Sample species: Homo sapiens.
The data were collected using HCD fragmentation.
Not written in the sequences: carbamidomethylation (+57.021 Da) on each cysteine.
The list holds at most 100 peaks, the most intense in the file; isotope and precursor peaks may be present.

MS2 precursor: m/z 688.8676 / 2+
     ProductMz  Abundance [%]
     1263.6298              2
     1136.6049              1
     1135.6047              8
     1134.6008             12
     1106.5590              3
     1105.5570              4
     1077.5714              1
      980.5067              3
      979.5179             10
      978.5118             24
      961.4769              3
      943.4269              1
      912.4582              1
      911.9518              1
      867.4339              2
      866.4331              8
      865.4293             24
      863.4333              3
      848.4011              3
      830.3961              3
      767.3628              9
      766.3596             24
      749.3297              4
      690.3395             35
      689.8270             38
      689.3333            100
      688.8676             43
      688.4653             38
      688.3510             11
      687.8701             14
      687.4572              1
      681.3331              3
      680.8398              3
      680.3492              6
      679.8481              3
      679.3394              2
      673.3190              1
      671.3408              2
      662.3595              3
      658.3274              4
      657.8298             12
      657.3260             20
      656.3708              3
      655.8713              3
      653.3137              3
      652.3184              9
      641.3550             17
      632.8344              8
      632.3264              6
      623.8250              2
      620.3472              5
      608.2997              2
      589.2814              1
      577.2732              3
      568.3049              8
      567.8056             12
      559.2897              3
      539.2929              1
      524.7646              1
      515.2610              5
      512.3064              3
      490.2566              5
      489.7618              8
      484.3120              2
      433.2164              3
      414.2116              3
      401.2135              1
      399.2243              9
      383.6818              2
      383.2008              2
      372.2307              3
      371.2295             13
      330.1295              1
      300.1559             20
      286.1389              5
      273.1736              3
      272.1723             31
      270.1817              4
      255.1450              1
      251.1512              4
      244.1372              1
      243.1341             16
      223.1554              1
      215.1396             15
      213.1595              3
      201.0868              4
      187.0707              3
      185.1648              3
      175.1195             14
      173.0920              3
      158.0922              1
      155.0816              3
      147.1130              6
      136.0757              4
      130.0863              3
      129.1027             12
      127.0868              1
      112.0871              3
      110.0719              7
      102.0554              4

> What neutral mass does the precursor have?
The neutral mass is 1375.721 Da, from (m/z − 1.00728) × 2.

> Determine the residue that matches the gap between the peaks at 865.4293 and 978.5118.
Difference 113.0825, in line with leucine or isoleucine (L/I) (residue mass 113.0841).

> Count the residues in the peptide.
It has 12 residues.

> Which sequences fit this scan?
LEGVLVNHNEPR
Conf.: 0.99

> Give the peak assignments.
102.0554 immonium E; 110.0719 immonium H; 112.0871 immonium R-NH3; 158.0922 y1-NH3+; 175.1195 y1+; 185.1648 internal VL-CO; 187.0707 internal EG; 213.1595 internal VL; 215.1396 a2+; 243.1341 b2+; 244.1372 b2+ 13C; 255.1450 y2-NH3+; 270.1817 internal GVL; 272.1723 y2+; 273.1736 y2+ 13C; 286.1389 internal EGV; 300.1559 b3+; 371.2295 a4+; 372.2307 a4+ 13C; 383.2008 y3-H2O+; 383.6818 y6++; 399.2243 b4+; 401.2135 y3+; 433.2164 y7++; 484.3120 a5+; 489.7618 y8++; 512.3064 b5+; 515.2610 y4+; 539.2929 y9++; 559.2897 y10-NH3++; 567.8056 y10++; 568.3049 y10++ 13C; 632.3264 y11++; 652.3184 y5+; 680.3492 prec-NH3++; 688.8676 prec++; 749.3297 y6-NH3+; 766.3596 y6+; 767.3628 y6+ 13C; 848.4011 y7-NH3+; 865.4293 y7+; 866.4331 y7+ 13C; 867.4339 y7+ 13C2; 961.4769 y8-NH3+; 978.5118 y8+; 979.5179 y8+ 13C; 1077.5714 y9+; 1105.5570 b10+; 1106.5590 b10+ 13C; 1134.6008 y10+; 1135.6047 y10+ 13C; 1136.6049 y10+ 13C2; 1263.6298 y11+

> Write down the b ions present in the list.
b2, b3, b4, b5 and b10.

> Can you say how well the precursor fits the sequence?
Error in ppm: -0.1 (calculated m/z 688.8677).